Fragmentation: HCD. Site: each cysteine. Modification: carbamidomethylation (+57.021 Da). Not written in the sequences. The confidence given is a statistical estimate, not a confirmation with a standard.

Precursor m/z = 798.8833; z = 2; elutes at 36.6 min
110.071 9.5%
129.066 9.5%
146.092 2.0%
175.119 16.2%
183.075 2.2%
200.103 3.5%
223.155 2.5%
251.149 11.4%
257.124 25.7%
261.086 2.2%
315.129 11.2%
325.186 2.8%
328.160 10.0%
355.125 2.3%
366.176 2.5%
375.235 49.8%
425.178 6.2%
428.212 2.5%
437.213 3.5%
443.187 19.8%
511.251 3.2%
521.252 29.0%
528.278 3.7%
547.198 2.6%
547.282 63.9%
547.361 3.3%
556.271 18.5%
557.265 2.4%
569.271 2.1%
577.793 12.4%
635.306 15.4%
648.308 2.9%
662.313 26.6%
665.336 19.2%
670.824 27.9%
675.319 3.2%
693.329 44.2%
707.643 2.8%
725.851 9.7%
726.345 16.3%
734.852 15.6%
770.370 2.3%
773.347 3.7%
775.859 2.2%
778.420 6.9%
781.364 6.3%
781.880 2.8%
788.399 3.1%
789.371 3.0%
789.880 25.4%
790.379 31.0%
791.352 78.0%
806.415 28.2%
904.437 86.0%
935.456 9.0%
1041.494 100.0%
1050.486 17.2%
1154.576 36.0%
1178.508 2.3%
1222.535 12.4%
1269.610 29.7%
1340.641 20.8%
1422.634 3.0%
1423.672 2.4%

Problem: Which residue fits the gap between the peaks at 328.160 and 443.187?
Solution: For a gap of 115.027, the match is aspartate (D), with residue mass 115.027.

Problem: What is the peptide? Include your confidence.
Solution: GAQADLHIEDGDSIR
Confidence: firm
Close rivals: none

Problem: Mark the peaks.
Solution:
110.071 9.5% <immonium H>
129.066 9.5% <b2>
146.092 2.0% <unassigned>
175.119 16.2% <y1>
183.075 2.2% <unassigned>
200.103 3.5% <int AQ>
223.155 2.5% <int LH-28>
251.149 11.4% <int LH>
257.124 25.7% <b3>
261.086 2.2% <unassigned>
315.129 11.2% <int QAD>
325.186 2.8% <unassigned>
328.160 10.0% <b4>
355.125 2.3% <unassigned>
366.176 2.5% <int DLH>
375.235 49.8% <y3>
425.178 6.2% <b5-18>
428.212 2.5% <int QADL>
437.213 3.5% <int ADLH>
443.187 19.8% <b5>
511.251 3.2% <unassigned>
521.252 29.0% <y9^2+>
528.278 3.7% <a6>
547.198 2.6% <unassigned>
547.282 63.9% <y5>
547.361 3.3% <unassigned>
556.271 18.5% <b6>
557.265 2.4% <unassigned>
569.271 2.1% <unassigned>
577.793 12.4% <y10^2+>
635.306 15.4% <y11^2+>
648.308 2.9% <unassigned>
662.313 26.6% <y6>
665.336 19.2% <a7>
670.824 27.9% <y12^2+>
675.319 3.2% <b7-18>
693.329 44.2% <b7>
707.643 2.8% <unassigned>
725.851 9.7% <y13-18^2+>
726.345 16.3% <y13-17^2+>
734.852 15.6% <y13^2+>
770.370 2.3% <y14^2+>
773.347 3.7% <y7-18>
775.859 2.2% <unassigned>
778.420 6.9% <a8>
781.364 6.3% <unassigned>
781.880 2.8% <unassigned>
788.399 3.1% <b8-18>
789.371 3.0% <unassigned>
789.880 25.4% <precursor-18^2+>
790.379 31.0% <precursor-18^2+ isotope>
791.352 78.0% <y7>
806.415 28.2% <b8>
904.437 86.0% <y8>
935.456 9.0% <b9>
1041.494 100.0% <y9>
1050.486 17.2% <b10>
1154.576 36.0% <y10>
1178.508 2.3% <unassigned>
1222.535 12.4% <b12>
1269.610 29.7% <y11>
1340.641 20.8% <y12>
1422.634 3.0% <b14>
1423.672 2.4% <unassigned>

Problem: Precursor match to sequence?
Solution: That is an error of -1.2 ppm, since the calculated m/z is 798.8843.

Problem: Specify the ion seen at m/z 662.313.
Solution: Identity of m/z 662.313: y6 - the last 6 residues (DGDSIR), charge 1+.

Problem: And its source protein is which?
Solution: Persulfide dioxygenase ETHE1, mitochondrial (ETHE1, O95571), residues 107 to 121.